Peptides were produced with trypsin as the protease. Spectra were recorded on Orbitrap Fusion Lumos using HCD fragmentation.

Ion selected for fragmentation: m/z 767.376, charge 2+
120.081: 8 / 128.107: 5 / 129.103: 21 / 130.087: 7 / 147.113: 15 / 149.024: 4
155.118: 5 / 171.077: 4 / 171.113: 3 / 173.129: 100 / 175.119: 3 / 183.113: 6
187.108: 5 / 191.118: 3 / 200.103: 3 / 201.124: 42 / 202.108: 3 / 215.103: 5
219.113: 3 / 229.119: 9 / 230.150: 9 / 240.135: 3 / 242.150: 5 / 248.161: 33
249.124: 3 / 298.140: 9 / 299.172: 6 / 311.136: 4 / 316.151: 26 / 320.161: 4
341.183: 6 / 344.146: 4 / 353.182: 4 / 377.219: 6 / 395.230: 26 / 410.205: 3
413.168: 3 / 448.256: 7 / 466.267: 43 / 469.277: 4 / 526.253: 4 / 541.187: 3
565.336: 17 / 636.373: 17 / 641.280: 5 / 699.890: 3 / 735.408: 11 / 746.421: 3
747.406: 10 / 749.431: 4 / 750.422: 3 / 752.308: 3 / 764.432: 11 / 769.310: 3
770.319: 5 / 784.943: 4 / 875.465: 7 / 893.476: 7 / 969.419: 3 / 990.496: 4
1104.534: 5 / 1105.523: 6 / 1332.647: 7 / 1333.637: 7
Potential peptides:
#1 TVDLDN(-nh3)EQAVAFTK	moderate, 75%
Observed mass: 1532.737 Da
Interpreted peaks: imm(F) = 120.081 | y1-H2O+ = 129.103 | y1-NH3+ = 130.087 | y1+ = 147.113 | int AV = 171.113 | a2+ = 173.129 | b2-H2O+ = 183.113 | int VD-CO = 187.108 | int AF-CO = 191.118 | int QA = 200.103 | b2+ = 201.124 | int VD = 215.103 | int AF = 219.113 | int DL = 229.119 | y2-H2O+ = 230.150 | int AVA = 242.150 | y2+ = 248.161 | int FT = 249.124 | b3-H2O+ = 298.140 | int QAV = 299.172 | b3+ = 316.151 | int AFT = 320.161 | int DLD = 344.146 | y3-H2O+ = 377.219 | y3+ = 395.230 | y4-H2O+ = 448.256 | y4+ = 466.267 | b5-H2O+ = 526.253 | y5+ = 565.336 | y6+ = 636.373 | b6+ = 641.280 | y7-H2O+ = 746.421 | y7-NH3+ = 747.406 | b7-H2O+ = 752.308 | y7+ = 764.432 | b7+ = 770.319 | y8-H2O+ = 875.465 | y8+ = 893.476 | b9+ = 969.419 | y9+ = 990.496 | y10+ = 1105.523 | y12+ = 1333.637